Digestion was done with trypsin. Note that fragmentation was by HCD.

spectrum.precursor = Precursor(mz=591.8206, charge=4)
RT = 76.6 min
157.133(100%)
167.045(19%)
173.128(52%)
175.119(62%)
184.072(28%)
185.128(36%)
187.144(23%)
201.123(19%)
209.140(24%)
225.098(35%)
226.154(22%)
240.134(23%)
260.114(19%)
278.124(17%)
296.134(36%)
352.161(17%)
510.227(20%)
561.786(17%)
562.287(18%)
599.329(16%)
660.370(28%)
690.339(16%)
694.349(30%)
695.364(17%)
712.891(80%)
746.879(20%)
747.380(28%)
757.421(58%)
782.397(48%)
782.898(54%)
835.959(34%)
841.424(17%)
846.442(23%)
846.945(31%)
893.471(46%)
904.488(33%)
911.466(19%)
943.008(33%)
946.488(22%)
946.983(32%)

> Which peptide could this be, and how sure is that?
ALASHVDFVGGLHRFPPTSSLR
Match confidence: high, 99%
Close rivals: none

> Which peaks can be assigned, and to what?
175.119 y1 | 660.370 y6 | 757.421 y7 | 904.488 y8 | 599.329 y10++ | 712.891 y13++ | 835.959 y15++ | 893.471 y16++ | 943.008 y17++ | 185.128 b2 | 694.349 b7 | 841.424 b8 | 157.133 a2 | 173.128 int SL-CO | 201.123 int SL | 225.098 int SH | 278.124 int ASH-H2O | 296.134 int ASH | 352.161 int HVD

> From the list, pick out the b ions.
b2, b7 and b8.

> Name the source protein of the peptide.
Tripeptidyl-peptidase 1 (TPP1, F6TJX5), residues 183 to 204.

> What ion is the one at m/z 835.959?
The signal at m/z 835.959 corresponds to y15++, namely the last 15 residues (FVGGLHRFPPTSSLR), charge 2+.

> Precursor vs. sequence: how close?
m/z calculated: 591.8197. Resulting error: +1.5 ppm.